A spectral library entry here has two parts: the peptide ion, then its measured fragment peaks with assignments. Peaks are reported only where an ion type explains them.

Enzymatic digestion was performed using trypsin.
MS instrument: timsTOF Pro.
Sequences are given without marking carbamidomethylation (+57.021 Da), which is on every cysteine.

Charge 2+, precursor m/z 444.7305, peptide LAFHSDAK
356.168/9.0 <internal AFH>, 403.183/16.8 <y4-NH3>, 420.207/100.0 <y4>, 469.255/11.2 <b4>, 487.192/23.7 <internal FHSD>,
538.267/43.0 <b5-H2O>, 539.254/20.2 <y5-H2O>, 540.247/17.8 <y5-NH3>, 557.263/88.1 <y5>, 671.314/47.7 <b6>,
686.338/14.0 <y6-H2O>, 704.326/12.5 <y6>, 775.366/28.6 <y7>
Reliability: good, 95%

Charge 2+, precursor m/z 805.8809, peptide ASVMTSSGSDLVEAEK
240.132/18.1 <b3-H2O>, 258.143/8.3 <b3>, 332.163/2.9 <internal VMT>, 347.192/4.1 <y3>, 361.190/2.8 <a4>,
389.186/5.9 <b4>, 419.195/3.8 <internal SVMT>, 458.228/5.8 <y4-H2O>, 472.220/6.7 <b5-H2O>, 476.233/27.4 <y4>,
490.231/10.0 <b5>, 559.256/9.1 <b6-H2O>, 575.297/6.2 <y5>, 577.259/4.7 <b6>, 646.280/9.5 <b7-H2O>,
677.313/5.0 <y13^2>, 677.815/6.3 <y13^2 M+1>, 688.386/21.0 <y6>, 726.848/6.4 <y14^2>, 803.409/3.5 <y7>,
890.440/13.1 <y8>, 947.464/67.2 <y9>, 1034.493/84.7 <y10>, 1103.520/8.5 <y11-H2O>, 1121.531/100.0 <y11>,
1222.575/65.5 <y12>, 1335.607/11.6 <b14>, 1353.617/28.4 <y13>
Reliability: firm, 99%